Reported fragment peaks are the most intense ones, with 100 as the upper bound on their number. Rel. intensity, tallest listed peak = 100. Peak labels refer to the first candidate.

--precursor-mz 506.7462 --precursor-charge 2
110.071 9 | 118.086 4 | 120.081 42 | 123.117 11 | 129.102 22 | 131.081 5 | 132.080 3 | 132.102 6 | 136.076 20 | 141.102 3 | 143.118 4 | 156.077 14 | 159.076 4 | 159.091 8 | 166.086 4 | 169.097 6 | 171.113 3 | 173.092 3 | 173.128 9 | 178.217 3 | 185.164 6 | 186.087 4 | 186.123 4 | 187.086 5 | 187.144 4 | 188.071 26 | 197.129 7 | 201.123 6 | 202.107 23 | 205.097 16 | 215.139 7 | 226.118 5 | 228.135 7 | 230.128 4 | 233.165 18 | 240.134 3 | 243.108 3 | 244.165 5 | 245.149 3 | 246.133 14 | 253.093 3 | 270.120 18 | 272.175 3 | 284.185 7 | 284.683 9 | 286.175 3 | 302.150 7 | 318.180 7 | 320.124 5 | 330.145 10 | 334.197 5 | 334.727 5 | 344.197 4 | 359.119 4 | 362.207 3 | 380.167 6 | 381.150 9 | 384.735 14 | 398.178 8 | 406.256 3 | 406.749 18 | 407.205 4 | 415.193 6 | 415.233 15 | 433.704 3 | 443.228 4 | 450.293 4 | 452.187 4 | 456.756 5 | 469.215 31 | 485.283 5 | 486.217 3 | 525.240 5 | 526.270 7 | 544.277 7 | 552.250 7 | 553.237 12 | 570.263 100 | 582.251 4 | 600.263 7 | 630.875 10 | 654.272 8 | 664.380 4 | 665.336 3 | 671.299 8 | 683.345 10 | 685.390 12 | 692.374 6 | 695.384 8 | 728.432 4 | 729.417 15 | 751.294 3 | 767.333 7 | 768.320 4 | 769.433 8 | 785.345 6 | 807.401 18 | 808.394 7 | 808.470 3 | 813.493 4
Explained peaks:
y1: 156.08
y2: 270.12
y3: 398.18
y4: 469.22
y5: 570.26
y6: 683.35
b3: 330.15
b4: 443.23
b5: 544.28
y2-NH3: 253.09
y3-H2O: 380.17
y3-NH3: 381.15
y4-NH3: 452.19
y5-H2O: 552.25
y5-NH3: 553.24
y6-H2O: 665.34
b5-H2O: 526.27
a3: 302.15
a4: 415.23
int(ITA): 286.18
int(FIT-H2O): 344.20
int(FIT): 362.21
int(TAQN): 415.19
H immonium: 110.07
F immonium: 120.08
Ranking:
1. [Gln->pyro-Glu]-QAFITAQNH 0.99
Chemical formula: C45H65N13O14 | Theoretical neutral mass: 1011.4774 Da | Precursor mass error: +0.4 ppm | Matched intensity: 39% | Cleavages seen: 6 of 8 | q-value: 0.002 | Protein: Carbamoyl-phosphate synthase [ammonia], mitochondrial (CPS1, P31327) | Protein positions: 329-337 | Observed mass: 1011.478 Da | Order taken from the database: Q1-F3

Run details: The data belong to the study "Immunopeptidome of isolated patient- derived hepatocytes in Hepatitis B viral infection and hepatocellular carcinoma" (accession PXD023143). Organism: Homo sapiens. Conditions of this sample: extract: HLA-I bound peptides (immunoprecipitation). Keep in mind that nobody digested this sample with a protease before measuring it. Fragmentation: HCD; instrument: Orbitrap Fusion Lumos.